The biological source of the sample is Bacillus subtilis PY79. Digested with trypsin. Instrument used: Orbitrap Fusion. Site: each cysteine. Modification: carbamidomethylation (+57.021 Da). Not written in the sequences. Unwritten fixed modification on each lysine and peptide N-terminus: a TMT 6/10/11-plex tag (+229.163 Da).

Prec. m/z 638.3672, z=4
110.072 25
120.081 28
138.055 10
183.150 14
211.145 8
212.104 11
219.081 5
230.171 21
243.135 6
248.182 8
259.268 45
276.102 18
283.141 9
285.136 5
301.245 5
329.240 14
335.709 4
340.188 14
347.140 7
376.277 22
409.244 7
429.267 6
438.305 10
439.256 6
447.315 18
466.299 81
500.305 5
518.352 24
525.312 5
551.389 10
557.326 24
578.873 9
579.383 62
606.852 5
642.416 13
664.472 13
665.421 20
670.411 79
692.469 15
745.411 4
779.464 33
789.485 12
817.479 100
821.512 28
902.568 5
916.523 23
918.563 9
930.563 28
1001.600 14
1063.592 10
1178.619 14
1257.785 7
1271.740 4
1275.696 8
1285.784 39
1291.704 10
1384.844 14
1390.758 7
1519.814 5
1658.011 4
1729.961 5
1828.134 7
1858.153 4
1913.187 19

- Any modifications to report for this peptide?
  No modifications to list.

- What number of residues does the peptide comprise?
  18 residues in total.

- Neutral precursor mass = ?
  2549.440 Da, the result of (m/z minus 1.00728) times 4.

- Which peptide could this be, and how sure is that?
  1. VHLIEPLEVIDFHNFAAK	0.99

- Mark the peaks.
  110.072 is Imm-H | 120.081 is Imm-F | 183.150 is internal-PL-CO | 211.145 is internal-PL | 230.171 is tag ion | 243.135 is internal-IE | 285.136 is internal-FH | 301.245 is a1+ | 329.240 is b1+ | 340.188 is internal-IEP | 376.277 is y1+ | 438.305 is a2+ | 439.256 is internal-PLEV | 447.315 is y2+ | 466.299 is b2+ | 518.352 is y3+ | 551.389 is a3+ | 579.383 is b3+ | 664.472 is a4+ | 665.421 is y4+ | 692.469 is b4+ | 779.464 is y5+ | 821.512 is b5+ | 916.523 is y6+ | 918.563 is b6+ | 1063.592 is y7+ | 1178.619 is y8+ | 1291.704 is y9+ | 1519.814 is y11+ | 1729.961 is y13+